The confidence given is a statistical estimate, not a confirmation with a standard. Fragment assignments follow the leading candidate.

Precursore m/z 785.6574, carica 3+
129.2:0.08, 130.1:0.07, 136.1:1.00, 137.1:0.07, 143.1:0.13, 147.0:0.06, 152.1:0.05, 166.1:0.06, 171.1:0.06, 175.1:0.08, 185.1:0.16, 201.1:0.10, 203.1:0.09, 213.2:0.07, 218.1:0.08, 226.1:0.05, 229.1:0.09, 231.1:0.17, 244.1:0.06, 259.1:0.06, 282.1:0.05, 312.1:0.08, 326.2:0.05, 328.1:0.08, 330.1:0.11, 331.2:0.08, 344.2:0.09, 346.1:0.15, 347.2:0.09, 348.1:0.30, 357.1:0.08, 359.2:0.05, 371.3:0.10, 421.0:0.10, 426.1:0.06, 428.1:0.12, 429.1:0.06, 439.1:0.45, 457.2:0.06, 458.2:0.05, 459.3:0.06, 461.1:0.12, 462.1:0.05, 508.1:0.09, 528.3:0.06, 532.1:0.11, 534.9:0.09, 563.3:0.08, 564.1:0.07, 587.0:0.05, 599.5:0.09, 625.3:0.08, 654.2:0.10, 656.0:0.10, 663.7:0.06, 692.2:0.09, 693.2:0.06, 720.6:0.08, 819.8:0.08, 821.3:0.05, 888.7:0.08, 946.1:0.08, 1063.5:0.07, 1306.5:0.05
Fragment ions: none made
Call: no reliable match
Measured neutral mass: 2353.950 Da

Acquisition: In terms of species, the sample is from Mus musculus. Recorded on Orbitrap Fusion Lumos. The fragment scans are low resolution (about ±0.5 m/z).